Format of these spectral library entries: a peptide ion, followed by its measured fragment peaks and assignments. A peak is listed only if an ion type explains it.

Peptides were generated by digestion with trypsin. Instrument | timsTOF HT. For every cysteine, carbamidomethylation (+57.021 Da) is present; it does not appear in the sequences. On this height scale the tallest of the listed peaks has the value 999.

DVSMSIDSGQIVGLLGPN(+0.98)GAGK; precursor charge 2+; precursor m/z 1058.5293
332.194 37 y4
415.170 33 b4-H2O
447.227 55 y5
502.200 51 b5-H2O
544.273 112 y6
601.294 508 y7
615.278 76 b6-H2O
633.285 31 b6
714.379 212 y8
835.352 72 b8
884.482 283 y10
907.976 33 y19²⁺
983.545 149 y11
1020.441 56 b10
1096.640 35 y12
1133.512 45 b11
1214.568 64 b12-H2O
1232.596 38 b12
1901.965 99 y20
2116.073 999 parent
Probability correct: 98%